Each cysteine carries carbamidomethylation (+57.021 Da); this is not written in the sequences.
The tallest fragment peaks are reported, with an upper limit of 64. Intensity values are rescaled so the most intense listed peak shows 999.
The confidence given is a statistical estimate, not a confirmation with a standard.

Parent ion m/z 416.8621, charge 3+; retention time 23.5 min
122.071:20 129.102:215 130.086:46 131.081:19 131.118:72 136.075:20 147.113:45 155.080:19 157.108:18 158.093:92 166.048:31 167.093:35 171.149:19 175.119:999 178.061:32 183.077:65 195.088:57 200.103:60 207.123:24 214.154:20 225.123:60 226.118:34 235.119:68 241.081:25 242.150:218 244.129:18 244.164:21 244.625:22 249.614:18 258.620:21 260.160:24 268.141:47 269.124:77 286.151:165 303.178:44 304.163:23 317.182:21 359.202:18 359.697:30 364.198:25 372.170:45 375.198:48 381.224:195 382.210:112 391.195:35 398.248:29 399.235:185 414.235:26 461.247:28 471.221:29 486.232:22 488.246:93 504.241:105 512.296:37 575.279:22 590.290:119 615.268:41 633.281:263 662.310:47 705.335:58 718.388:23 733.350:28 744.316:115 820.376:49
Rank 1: GHPHSASSPSER, probability 99%
Modified residues: none | Calculated monoisotopic mass: 1247.5643 Da | Precursor error: +0.1 ppm | Bonds covered: 9 of 11 | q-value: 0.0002 | Source protein: Condensin complex subunit 2 (NCAPH, Q15003)
Assigned peaks: y1-H2O at 157.108, y1-NH3 at 158.093, a2 at 167.093, y1 at 175.119, b2 at 195.088, y4^2 at 244.625, b5-H2O^2 at 249.614, b5^2 at 258.620, y2-H2O at 286.151, y2 at 304.163, b8-H2O^2 at 372.170, y3 at 391.195, y4-NH3 at 471.221, y4 at 488.246, y5 at 575.279, y6 at 662.310, y7 at 733.350, y8 at 820.376

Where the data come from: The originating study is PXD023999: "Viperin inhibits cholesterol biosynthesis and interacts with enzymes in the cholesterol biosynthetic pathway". The sample material stems from Homo sapiens. The study asks how the antiviral protein viperin affects cholesterol biosynthesis and which proteins it binds. FLAG-tagged viperin or empty vector was expressed in HEK293T cells, and anti-FLAG immunoprecipitates were analysed by label-free proteomics in triplicate to define the viperin interactome. Recorded for this sample: strain: HEK293T; material: cells; genotype: 3x-FLAG empty vector; treatment: anti-FLAG pull-down; extract: anti-FLAG immunoprecipitation. Enzymatic digestion was performed using trypsin. Instrument = Orbitrap Fusion; fragmentation = HCD.